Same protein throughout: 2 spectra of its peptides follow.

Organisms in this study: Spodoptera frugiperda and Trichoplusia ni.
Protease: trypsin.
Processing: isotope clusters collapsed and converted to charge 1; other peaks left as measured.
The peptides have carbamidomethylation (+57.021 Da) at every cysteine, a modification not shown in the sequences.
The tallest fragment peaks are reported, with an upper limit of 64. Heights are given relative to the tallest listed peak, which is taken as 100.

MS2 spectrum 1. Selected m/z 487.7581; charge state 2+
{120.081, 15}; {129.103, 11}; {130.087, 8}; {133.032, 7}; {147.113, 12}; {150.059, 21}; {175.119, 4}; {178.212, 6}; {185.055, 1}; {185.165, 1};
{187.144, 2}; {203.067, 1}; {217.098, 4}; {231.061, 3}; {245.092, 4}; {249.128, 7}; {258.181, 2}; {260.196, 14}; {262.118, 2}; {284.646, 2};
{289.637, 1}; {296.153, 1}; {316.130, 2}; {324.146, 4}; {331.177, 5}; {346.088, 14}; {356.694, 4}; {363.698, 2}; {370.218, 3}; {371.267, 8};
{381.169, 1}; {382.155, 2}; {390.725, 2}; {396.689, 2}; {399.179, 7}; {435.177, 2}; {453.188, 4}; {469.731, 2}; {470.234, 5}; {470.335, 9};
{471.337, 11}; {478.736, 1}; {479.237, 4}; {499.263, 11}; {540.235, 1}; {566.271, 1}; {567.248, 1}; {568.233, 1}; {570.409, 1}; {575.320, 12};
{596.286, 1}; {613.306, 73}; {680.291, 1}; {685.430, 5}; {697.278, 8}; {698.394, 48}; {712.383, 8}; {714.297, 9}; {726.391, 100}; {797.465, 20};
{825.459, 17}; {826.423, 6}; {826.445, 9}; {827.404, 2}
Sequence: RVNENLVM
Confidence in the match: very likely
Fragment assignments: 150.059 [y1+], 249.128 [y2+], 370.218 [b3+], 499.263 [b4+], 613.306 [b5+], 726.391 [b6+], 363.698 [b6++], 825.459 [b7+], 698.394 [a6+], 797.465 [a7+]

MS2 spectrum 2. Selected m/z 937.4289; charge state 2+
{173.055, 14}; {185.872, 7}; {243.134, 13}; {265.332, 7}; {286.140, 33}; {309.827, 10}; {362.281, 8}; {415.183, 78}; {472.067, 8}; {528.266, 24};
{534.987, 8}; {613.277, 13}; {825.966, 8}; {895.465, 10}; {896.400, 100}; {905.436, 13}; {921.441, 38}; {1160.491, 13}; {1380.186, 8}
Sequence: [Carbamyl]-EIELWYTPGETYDSK
Confidence in the match: very likely
Fragment assignments: 613.277 [y5+], 896.400 [y8+], 173.055 [b1+], 286.140 [b2+], 415.183 [b3+], 528.266 [b4+], 243.134 [IE internal]

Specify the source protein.
Dipeptidyl peptidase 3 (LOC113495042, A0A7E5VMK3, Trichoplusia ni).

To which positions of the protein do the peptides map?
RVNENLVM (299-306), EIELWYTPGETYDSK (524-538).

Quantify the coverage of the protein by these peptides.
They cover 23 of 771 residues (3%).